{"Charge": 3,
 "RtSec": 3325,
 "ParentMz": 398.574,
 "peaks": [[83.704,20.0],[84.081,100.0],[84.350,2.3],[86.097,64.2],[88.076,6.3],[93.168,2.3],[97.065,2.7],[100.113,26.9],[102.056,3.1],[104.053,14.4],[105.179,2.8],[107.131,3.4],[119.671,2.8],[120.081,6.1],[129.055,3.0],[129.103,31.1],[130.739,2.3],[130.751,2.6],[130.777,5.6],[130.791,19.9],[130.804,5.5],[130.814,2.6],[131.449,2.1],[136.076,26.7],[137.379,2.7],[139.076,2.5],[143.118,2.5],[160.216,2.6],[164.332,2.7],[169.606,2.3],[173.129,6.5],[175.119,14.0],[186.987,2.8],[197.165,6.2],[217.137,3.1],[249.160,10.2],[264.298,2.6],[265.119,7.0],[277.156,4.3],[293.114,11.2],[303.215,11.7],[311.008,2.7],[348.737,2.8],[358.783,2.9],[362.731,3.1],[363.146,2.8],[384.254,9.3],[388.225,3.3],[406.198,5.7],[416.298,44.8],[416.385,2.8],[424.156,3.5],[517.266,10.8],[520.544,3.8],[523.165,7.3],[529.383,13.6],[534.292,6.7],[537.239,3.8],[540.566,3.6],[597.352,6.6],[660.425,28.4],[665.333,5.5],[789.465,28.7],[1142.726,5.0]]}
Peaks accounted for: y1 = 175.119 | y2 = 303.215 | y3 = 416.298 | y4 = 529.383 | y5 = 660.425 | y6 = 789.465 | b4 = 534.292 | b5 = 665.333 | b3-NH3 = 388.225 | b4-NH3 = 517.266 | int. LY-CO = 249.160 | int. YE-CO = 265.119 | int. LY = 277.156 | int. YE = 293.114 | int. LYE = 406.198 | int. YEM = 424.156 | int. LYEM = 537.239 | imm(K-NH3) = 84.081 | imm(L/I) = 86.097 | imm(E) = 102.056 | imm(M) = 104.053 | imm(Y) = 136.076
ID: KLYEMILKR 99%
Modified residues: none; Elemental formula: C55H96N14O13S; Theoretical neutral mass: 1192.7002 Da; Bonds covered: 6 of 8; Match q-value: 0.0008; Protein's organism: Homo sapiens

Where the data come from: Organism(s): Homo sapiens. Experimental condition: material: leukemic blasts; clinical group: acute myeloid leukemia; extract: MHC class I peptides. There was no protease digestion in this experiment. Spectra were acquired on Q Exactive HF.